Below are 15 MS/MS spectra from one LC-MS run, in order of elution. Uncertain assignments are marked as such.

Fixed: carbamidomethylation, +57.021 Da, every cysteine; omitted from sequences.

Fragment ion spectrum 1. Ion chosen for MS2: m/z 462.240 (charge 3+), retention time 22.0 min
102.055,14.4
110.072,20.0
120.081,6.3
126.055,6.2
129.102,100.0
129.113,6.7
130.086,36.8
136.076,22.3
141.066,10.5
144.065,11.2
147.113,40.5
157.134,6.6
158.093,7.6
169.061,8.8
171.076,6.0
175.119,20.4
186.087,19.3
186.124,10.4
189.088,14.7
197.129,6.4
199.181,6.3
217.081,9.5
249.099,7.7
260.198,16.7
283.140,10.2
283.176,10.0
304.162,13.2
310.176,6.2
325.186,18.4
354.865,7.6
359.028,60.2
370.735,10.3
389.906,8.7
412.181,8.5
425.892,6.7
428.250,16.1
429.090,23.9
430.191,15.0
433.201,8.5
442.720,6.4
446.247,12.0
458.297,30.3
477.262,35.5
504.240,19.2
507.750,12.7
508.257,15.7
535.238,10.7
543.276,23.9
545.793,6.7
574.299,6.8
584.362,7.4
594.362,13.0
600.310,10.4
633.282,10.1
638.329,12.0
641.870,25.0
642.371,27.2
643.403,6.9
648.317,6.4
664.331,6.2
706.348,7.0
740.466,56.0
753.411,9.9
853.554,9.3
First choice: ANAINM[+15.9949]SDKLYK picked at isotope +1
Estimated confidence: 70%
Ions assigned: 129.10 -> y1-H2O+; 130.09 -> y1-NH3+; 136.08 -> imm(Y); 147.11 -> y1+; 158.09 -> a2+; 169.06 -> b2-NH3+; 186.09 -> b2+; 310.18 -> y2+; 507.75 -> y8++; 648.32 -> y11-NH3++; 753.41 -> y6+

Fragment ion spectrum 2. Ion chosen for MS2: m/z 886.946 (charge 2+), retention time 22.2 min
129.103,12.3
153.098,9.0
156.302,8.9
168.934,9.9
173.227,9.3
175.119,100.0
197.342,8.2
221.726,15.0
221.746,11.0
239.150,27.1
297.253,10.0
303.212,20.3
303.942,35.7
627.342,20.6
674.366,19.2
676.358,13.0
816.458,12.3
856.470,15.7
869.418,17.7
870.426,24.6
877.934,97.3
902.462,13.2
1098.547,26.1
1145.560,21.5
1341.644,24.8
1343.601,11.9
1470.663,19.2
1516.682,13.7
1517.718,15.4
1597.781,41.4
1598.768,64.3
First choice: VRELENEVENEQKR picked at isotope +1
Estimated confidence: 85%
Elemental formula: C72H122N24O28; Cleavages seen: 6 of 13; Protein match: Myosin-4 (Myh4, Q5SX39); Residues whose order the peaks leave open: V1-E5, N6-E7, V8-E9, N10-E11
Ions assigned: 175.12 -> y1+; 239.15 -> b2-NH3+; 303.21 -> y2+; 627.34 -> b5+; 674.37 -> y5+; 870.43 -> b7+; 877.93 -> precursor-NH3++; 902.46 -> y7+; 1098.55 -> b9+; 1145.56 -> y9+; 1341.64 -> b11+; 1597.78 -> b13+

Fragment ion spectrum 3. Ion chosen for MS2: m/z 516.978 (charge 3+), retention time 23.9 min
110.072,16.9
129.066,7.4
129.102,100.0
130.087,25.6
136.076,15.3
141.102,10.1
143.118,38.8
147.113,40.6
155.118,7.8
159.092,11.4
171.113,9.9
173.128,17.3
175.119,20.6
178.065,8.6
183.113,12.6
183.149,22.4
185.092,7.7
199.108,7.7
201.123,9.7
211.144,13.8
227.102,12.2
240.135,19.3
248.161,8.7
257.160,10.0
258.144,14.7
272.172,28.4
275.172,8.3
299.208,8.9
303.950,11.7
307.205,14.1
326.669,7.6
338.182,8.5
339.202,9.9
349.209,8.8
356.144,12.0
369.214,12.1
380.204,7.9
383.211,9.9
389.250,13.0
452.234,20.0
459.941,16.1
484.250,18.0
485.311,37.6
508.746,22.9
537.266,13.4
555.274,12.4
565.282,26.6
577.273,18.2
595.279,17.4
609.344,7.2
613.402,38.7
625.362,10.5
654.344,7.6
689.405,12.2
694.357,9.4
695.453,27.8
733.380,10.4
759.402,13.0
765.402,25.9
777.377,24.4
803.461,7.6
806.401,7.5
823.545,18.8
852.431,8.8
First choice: KAVPEEKAPLPIQK picked at isotope +1
Estimated confidence: 90%
Elemental formula: C71H122N18O20; Cleavages seen: 6 of 13; Protein match: Titin (Ttn, A2ASS6); Residues whose order the peaks leave open: K1-V3, P4-E6, K7-A8, P9-L10, P11-I12
Ions assigned: 129.10 -> y1-H2O+; 130.09 -> y1-NH3+; 141.10 -> b3-H2O++; 147.11 -> y1+; 183.11 -> b2-NH3+; 257.16 -> y2-H2O+; 258.14 -> y2-NH3+; 275.17 -> y2+; 299.21 -> b3+; 339.20 -> internal PIQ; 356.14 -> internal PEE; 383.21 -> b7-NH3++; 485.31 -> y4+; 555.27 -> internal PEEKA; 625.36 -> y11++; 654.34 -> b6+; 695.45 -> y6+

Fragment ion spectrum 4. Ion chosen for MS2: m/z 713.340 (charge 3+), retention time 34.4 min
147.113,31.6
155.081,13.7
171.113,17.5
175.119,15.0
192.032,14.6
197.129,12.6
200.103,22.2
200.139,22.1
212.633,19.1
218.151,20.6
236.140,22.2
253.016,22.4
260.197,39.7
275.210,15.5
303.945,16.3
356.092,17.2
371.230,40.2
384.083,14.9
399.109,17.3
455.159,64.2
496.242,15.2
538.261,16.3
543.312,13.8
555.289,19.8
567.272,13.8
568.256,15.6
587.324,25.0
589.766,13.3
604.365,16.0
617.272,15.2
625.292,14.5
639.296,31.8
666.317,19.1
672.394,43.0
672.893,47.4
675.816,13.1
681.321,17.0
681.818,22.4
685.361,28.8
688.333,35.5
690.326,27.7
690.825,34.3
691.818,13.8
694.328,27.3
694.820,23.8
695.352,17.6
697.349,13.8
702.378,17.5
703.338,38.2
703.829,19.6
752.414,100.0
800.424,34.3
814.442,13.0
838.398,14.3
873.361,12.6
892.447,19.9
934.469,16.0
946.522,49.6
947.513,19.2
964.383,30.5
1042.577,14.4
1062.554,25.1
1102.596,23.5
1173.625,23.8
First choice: YGNKPEDCPYLWAHMKK picked at isotope +1
Estimated confidence: 70%
Ions assigned: 147.11 -> y1+; 275.21 -> y2+; 543.31 -> y4+; 800.42 -> y6+; 964.38 -> b8+; 1173.63 -> y9+

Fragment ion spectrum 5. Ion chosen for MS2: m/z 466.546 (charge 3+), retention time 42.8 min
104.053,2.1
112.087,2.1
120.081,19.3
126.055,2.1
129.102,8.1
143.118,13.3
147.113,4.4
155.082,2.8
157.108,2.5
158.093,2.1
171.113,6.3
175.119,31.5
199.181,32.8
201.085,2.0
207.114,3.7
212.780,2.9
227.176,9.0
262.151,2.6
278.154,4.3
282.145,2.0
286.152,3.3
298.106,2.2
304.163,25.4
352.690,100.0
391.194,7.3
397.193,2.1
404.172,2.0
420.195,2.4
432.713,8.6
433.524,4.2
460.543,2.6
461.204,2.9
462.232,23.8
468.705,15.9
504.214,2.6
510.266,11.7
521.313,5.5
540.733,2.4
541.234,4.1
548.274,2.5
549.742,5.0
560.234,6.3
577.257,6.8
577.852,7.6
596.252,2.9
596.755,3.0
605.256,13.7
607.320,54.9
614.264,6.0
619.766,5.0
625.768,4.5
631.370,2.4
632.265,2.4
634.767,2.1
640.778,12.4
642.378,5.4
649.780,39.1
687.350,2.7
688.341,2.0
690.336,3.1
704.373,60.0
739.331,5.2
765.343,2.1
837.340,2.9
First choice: VAEQELLDASER with a calcium ion in place of two protons (+37.947 Da) (unlocalised)
Estimated confidence: 90%
Protein match: Myosin-4 (Myh4, Q5SX39)
Ions assigned: 112.09 -> imm(R-NH3); 143.12 -> a2+; 157.11 -> y1-H2O+; 158.09 -> y1-NH3+; 171.11 -> b2+; 175.12 -> y1+; 282.15 -> b3-H2O+; 286.15 -> y2-H2O+; 304.16 -> y2+; 391.19 -> y3+; 433.52 -> y11+++; 460.54 -> precursor-H2O+++; 462.23 -> y4+; 540.73 -> y9-H2O++; 541.23 -> y9-NH3++; 549.74 -> y9++; 560.23 -> y5-NH3+; 577.26 -> y5+; 605.26 -> y10-H2O++; 614.26 -> y10++; 640.78 -> y11-H2O++; 649.78 -> y11++

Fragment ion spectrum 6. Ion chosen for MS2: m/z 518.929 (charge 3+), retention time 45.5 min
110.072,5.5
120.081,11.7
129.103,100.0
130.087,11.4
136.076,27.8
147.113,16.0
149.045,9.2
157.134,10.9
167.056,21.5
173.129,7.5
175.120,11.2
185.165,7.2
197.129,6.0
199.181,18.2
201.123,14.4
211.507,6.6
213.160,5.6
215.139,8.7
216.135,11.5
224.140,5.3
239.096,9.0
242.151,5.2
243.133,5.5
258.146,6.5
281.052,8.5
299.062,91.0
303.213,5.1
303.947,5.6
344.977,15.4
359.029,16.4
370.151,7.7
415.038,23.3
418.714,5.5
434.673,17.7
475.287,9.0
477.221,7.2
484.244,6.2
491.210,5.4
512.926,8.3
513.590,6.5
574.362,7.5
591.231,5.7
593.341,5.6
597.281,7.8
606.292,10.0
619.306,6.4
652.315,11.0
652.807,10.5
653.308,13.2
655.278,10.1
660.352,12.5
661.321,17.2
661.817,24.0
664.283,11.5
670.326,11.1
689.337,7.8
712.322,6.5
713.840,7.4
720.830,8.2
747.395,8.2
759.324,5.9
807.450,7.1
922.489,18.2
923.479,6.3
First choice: SKQLEDELVSLQK + a calcium ion in place of two protons (+37.947 Da) (site open)
Estimated confidence: 90%
Protein match: Tropomyosin alpha-1 chain (Tpm1, P58771)
Ions assigned: 129.10 -> y1-H2O+; 130.09 -> y1-NH3+; 147.11 -> y1+; 216.14 -> b2+; 258.15 -> y2-NH3+; 370.15 -> b6++; 434.67 -> b7++; 475.29 -> y4+; 491.21 -> b8++; 512.93 -> precursor-H2O+++; 574.36 -> y5+; 606.29 -> y10++; 661.32 -> y11-H2O++; 661.82 -> y11-NH3++; 670.33 -> y11++

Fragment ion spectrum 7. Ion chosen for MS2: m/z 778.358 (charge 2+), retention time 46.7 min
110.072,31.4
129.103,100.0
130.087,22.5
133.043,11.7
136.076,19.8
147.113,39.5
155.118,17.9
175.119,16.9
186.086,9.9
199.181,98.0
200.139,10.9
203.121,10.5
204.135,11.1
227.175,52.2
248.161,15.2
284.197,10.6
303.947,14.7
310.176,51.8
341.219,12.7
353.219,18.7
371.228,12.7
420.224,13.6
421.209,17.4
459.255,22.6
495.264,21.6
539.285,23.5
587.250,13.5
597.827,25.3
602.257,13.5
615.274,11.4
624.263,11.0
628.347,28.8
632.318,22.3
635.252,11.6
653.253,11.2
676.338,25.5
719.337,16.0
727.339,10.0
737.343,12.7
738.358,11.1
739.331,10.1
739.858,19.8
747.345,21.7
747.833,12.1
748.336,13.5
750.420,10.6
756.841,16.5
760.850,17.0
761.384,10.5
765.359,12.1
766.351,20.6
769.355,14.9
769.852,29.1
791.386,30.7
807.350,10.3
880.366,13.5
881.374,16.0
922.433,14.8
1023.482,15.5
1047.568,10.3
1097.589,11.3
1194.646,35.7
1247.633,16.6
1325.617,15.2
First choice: LLGSIDIDHTQYK with an iron(III) ion in place of three protons (+52.911 Da); the site is not settled
Estimated confidence: 90%
Ions assigned: 110.07 -> imm(H); 129.10 -> y1-H2O+; 130.09 -> y1-NH3+; 136.08 -> imm(Y); 147.11 -> y1+; 199.18 -> a2+; 227.18 -> b2+; 284.20 -> b3+; 310.18 -> y2+; 353.22 -> b4-H2O+; 371.23 -> b4+; 420.22 -> y3-H2O+; 421.21 -> y3-NH3+; 539.29 -> y4+; 676.34 -> y5+; 880.37 -> b8+

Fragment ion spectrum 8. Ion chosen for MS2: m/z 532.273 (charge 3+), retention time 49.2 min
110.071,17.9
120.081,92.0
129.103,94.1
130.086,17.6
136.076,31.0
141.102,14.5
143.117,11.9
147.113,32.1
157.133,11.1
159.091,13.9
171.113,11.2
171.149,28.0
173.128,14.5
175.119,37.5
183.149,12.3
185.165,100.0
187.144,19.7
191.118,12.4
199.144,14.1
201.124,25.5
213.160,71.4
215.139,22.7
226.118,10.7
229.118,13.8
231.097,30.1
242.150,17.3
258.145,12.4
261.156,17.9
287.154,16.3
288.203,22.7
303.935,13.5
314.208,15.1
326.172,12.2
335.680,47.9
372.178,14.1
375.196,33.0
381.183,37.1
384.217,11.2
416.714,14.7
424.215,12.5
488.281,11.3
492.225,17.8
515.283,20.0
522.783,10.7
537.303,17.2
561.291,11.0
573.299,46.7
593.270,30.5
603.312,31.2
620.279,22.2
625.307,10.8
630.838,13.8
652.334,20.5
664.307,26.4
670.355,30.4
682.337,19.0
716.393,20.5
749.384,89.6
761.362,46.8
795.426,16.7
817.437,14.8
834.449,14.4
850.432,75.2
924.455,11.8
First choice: CTLHLGLEPPDSVR picked at isotope +1
Estimated confidence: 75%
Next best: MKLNISFPATGCQK (15%)
More than one sequence is compatible with the scan.
Ions assigned, assuming the first: 110.07 -> imm(H); 175.12 -> y1+; 287.15 -> y5++; 335.68 -> y6++; 573.30 -> y5+; 625.31 -> b5+; 670.36 -> y6+; 682.34 -> b6+; 795.43 -> b7+; 924.46 -> b8+

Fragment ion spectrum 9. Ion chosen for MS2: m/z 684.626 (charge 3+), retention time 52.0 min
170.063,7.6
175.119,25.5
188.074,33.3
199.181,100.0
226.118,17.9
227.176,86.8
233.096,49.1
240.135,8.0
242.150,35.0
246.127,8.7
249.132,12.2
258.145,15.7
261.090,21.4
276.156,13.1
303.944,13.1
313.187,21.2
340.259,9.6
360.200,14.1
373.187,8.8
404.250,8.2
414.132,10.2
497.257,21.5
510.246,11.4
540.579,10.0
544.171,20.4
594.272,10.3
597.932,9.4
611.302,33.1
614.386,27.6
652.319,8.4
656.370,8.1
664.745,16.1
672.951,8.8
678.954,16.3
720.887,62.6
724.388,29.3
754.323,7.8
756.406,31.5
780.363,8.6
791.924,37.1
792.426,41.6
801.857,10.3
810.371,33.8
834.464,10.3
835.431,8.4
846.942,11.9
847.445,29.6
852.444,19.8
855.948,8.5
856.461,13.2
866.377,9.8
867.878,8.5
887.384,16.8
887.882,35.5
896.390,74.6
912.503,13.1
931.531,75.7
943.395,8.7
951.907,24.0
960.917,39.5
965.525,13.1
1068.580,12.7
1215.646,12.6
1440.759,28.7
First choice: MEGDLNEMEIQLNHANR + a calcium ion in place of two protons (+37.947 Da) (site open)
Estimated confidence: 90%
Ions assigned: 175.12 -> y1+; 233.10 -> a2+; 249.13 -> y4++; 261.09 -> b2+; 360.20 -> y3+; 497.26 -> y4+; 594.27 -> y5-NH3+; 597.93 -> y15+++; 611.30 -> y5+; 678.95 -> precursor-NH3+++; 724.39 -> y6+; 801.86 -> y13-NH3++; 810.37 -> y13++; 835.43 -> y7-NH3+; 852.44 -> y7+; 867.88 -> y14++; 887.38 -> y15-H2O++; 887.88 -> y15-NH3++; 896.39 -> y15++; 951.91 -> y16-H2O++; 960.92 -> y16++; 965.53 -> y8+

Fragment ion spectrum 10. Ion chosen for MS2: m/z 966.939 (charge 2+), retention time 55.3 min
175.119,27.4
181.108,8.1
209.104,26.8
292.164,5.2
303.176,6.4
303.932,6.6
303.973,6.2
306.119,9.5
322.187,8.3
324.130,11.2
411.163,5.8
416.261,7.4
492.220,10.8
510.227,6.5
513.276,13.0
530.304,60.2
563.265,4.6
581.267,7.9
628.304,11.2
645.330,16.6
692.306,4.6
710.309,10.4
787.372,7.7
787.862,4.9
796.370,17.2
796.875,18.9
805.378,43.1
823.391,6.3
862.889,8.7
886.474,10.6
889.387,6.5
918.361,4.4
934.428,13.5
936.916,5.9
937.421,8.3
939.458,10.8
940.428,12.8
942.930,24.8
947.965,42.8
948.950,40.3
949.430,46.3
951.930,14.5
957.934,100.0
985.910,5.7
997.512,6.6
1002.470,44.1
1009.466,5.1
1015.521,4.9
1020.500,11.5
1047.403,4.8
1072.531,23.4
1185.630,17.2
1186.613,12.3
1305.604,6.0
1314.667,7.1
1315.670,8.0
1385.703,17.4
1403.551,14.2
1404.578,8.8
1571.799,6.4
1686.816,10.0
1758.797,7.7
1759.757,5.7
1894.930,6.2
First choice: unassigned

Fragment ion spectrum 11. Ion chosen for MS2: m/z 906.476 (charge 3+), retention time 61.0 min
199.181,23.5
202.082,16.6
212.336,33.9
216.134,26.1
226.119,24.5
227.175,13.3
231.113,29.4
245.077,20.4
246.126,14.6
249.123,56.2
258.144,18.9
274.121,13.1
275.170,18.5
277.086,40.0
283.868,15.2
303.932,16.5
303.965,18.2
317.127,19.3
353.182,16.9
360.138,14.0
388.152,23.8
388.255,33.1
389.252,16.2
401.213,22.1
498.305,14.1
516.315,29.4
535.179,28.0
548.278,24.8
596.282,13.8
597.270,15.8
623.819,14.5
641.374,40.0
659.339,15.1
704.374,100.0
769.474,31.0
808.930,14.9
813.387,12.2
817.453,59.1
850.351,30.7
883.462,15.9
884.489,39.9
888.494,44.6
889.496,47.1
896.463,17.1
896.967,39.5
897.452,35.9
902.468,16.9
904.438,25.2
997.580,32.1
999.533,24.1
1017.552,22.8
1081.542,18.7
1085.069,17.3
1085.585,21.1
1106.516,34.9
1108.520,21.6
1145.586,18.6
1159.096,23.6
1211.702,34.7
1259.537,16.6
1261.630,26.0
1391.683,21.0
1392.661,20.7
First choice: ASNKFGADICQAELTIIDKPHFIK picked at isotope +1
Estimated confidence: 90%
Elemental formula: C122H194N32O36S; Cleavages seen: 8 of 23; Protein match: Titin (Ttn, A2ASS6); Residues whose order the peaks leave open: A1-K4, G6-I9, C10-L14, T15-I16, P20-K24
Ions assigned: 389.25 -> y3-H2O+; 401.21 -> b4+; 548.28 -> b5+; 641.37 -> y5+; 769.47 -> y6+; 884.49 -> y7+; 904.44 -> b9+; 997.58 -> y8+; 1085.07 -> y19++; 1211.70 -> y10+

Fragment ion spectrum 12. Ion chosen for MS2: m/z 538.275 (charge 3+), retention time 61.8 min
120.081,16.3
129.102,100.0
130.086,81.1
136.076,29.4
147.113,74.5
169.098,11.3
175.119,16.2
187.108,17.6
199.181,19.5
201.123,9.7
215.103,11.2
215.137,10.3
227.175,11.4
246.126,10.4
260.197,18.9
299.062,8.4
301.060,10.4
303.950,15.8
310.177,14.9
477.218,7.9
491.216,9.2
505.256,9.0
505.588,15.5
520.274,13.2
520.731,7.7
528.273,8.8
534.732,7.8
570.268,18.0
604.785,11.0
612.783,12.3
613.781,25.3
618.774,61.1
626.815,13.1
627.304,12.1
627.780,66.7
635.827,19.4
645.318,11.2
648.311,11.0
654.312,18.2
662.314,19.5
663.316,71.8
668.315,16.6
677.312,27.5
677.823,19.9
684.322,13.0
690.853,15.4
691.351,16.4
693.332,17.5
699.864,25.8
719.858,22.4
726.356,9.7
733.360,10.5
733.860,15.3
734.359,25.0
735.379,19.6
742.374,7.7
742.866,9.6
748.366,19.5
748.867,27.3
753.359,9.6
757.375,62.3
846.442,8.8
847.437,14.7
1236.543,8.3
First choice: VDQSILTGESVSVIK plus a calcium ion in place of two protons (+37.947 Da), site not determined
Estimated confidence: 40%
Ions assigned: 129.10 -> y1-H2O+; 130.09 -> y1-NH3+; 147.11 -> y1+; 187.11 -> a2+; 215.10 -> b2+; 215.14 -> y4-NH3++; 260.20 -> y2+; 505.26 -> y14+++; 505.59 -> y14+++ iso1; 635.83 -> y12++; 690.85 -> y13-H2O++; 691.35 -> y13-NH3++; 699.86 -> y13++; 748.37 -> y14-H2O++; 748.87 -> y14-NH3++; 757.38 -> y14++; 1236.54 -> b12-H2O+

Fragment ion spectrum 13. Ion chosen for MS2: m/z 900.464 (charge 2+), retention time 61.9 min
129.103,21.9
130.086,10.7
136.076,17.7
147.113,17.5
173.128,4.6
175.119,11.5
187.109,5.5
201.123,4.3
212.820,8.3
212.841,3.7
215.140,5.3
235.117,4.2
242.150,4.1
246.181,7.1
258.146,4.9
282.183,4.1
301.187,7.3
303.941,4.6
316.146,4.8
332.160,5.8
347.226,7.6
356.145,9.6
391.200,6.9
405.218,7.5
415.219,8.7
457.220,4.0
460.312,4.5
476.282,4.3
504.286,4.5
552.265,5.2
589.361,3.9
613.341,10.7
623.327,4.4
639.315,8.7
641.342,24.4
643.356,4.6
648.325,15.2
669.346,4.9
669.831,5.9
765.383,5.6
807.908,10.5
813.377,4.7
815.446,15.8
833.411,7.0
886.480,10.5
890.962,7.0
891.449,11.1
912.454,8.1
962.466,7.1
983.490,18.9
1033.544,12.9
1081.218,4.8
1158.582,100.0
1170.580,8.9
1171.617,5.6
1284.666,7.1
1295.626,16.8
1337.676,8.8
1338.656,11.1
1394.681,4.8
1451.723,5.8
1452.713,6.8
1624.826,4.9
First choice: LAYGVHPVEVAEEVMR picked at isotope +1
Estimated confidence: 99%
Elemental formula: C80H127N21O24S; Cleavages seen: 9 of 15; Protein match: Dehydrogenase/reductase SDR family member 7C (Dhrs7c, Q8CHS7); Residues whose order the peaks leave open: L1-A2, P7-V8, V10-E13, V14-M15
Ions assigned: 136.08 -> imm(Y); 175.12 -> y1+; 235.12 -> internal HP; 391.20 -> internal AYGV; 405.22 -> b4+; 457.22 -> internal YGVH; 504.29 -> b5+; 623.33 -> b6-H2O+; 639.32 -> y11-H2O++; 641.34 -> b6+; 648.33 -> y11++; 807.91 -> y14++; 833.41 -> y7+; 890.96 -> precursor-H2O++; 891.45 -> precursor-NH3++; 962.47 -> y8+; 1158.58 -> y10+; 1295.63 -> y11+; 1394.68 -> b13+; 1451.72 -> y13+; 1624.83 -> b15+

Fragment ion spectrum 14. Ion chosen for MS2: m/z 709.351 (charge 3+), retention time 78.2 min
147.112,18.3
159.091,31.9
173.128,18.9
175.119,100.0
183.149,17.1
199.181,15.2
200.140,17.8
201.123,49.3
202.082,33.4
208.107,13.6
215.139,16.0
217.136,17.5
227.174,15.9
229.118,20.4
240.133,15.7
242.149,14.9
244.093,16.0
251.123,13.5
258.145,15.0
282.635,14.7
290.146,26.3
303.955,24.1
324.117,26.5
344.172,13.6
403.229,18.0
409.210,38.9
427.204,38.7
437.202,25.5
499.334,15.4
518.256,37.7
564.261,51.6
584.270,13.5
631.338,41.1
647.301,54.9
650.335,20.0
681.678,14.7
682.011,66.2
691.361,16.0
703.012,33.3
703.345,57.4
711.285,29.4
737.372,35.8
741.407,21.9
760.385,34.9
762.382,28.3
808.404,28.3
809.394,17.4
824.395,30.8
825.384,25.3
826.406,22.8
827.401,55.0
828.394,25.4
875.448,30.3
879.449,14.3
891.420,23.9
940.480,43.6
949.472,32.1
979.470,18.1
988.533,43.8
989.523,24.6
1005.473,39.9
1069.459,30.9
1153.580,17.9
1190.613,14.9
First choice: QPDLFKDIVNMLM[+15.9949]HHDR picked at isotope +1
Estimated confidence: 85%
Next best: QPDLFKDIVNM[+15.9949]LMHHDR picked at isotope +1 (5%)
The doubt is over which residue is modified.
Elemental formula: C92H145N27O27S2; Cleavages seen: 7 of 16; Residues whose order the peaks leave open: Q1-V9, N10-M11
Ions assigned, assuming the first: 175.12 -> y1+; 208.11 -> b2-H2O+; 282.64 -> y4++; 290.15 -> y2+; 324.12 -> b3-NH3+; 427.20 -> y3+; 437.20 -> b4-NH3+; 564.26 -> y4+; 584.27 -> b5-NH3+; 647.30 -> y5-CH4SO+; 703.01 -> precursor-H2O+++; 703.35 -> precursor-NH3+++; 711.29 -> y5+; 760.39 -> y6-CH4SO+; 824.40 -> y6+; 826.41 -> b7-H2O+; 827.40 -> b7-NH3+; 891.42 -> y7-CH4SO+; 940.48 -> b8-NH3+; 1005.47 -> y8-CH4SO+; 1069.46 -> y8+; 1153.58 -> b10-NH3+

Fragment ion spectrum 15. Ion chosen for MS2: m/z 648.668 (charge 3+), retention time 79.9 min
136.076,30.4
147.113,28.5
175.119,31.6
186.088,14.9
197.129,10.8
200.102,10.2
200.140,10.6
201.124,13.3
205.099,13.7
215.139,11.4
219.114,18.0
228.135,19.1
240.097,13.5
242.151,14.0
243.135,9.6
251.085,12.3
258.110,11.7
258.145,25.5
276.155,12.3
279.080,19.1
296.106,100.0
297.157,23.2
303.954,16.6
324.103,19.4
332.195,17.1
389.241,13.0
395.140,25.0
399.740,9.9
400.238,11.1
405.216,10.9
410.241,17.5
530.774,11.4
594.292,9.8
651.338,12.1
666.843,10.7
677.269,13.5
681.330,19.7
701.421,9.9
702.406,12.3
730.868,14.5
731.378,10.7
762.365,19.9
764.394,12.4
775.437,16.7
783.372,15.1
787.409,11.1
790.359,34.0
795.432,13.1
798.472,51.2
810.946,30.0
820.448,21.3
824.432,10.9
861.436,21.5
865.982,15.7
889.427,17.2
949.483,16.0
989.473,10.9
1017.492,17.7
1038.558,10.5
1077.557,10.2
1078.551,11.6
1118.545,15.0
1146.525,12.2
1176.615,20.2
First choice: CYAFLLVQEPAQIIEK and a sodium ion in place of a proton (+21.982 Da), position not fixed by the fragments
Estimated confidence: 90%
Protein match: Titin (Ttn, A2ASS6)
Ions assigned: 136.08 -> imm(Y); 147.11 -> y1+; 258.15 -> y2-H2O+; 276.16 -> y2+; 296.11 -> a2+; 297.16 -> internal PAQ; 324.10 -> b2+; 332.20 -> internal AFL; 389.24 -> y3+; 395.14 -> b3+; 399.74 -> y7++; 410.24 -> internal PAQI; 530.77 -> y9-NH3++; 701.42 -> y6+; 775.44 -> y13++; 798.47 -> y7+; 810.95 -> y14++; 949.48 -> y8+; 1077.56 -> y9+; 1078.55 -> y9+ iso1; 1146.53 -> b9+; 1176.62 -> y10+

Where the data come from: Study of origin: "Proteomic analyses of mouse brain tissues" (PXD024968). Material from Mus musculus was analysed. Protease: trypsin. Acquisition: HCD on Q Exactive HF.